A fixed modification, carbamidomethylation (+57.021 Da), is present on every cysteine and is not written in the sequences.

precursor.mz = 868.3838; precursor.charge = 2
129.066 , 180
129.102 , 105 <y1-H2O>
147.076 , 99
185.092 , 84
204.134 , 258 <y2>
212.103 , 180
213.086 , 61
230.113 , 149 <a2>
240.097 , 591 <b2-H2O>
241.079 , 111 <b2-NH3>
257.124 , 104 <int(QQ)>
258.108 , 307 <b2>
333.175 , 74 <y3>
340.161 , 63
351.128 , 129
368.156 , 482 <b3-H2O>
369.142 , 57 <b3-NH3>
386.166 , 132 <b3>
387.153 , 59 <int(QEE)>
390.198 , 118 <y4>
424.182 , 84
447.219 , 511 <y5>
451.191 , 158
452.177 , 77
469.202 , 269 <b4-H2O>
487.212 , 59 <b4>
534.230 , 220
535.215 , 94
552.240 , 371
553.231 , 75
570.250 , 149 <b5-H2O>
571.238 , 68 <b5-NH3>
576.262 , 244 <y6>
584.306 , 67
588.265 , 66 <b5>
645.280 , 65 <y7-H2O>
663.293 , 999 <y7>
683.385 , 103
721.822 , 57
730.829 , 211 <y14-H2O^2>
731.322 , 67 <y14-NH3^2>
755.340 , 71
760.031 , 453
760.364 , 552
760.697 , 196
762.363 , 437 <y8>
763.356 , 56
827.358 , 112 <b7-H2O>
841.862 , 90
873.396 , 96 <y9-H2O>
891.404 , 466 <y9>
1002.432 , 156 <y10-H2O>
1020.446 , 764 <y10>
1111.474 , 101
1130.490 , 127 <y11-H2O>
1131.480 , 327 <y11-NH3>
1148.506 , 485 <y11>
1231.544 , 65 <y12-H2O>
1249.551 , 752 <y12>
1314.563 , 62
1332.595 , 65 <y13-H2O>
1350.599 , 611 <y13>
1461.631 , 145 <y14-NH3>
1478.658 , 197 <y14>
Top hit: EQQTTQEEVSEGGEGK, probability 99%
PTMs: none | Bond coverage: 13 of 15 | Order taken from the database: E1-Q2, G15-K16

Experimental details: The protein sample was treated with trypsin for digestion. Fragmented by HCD.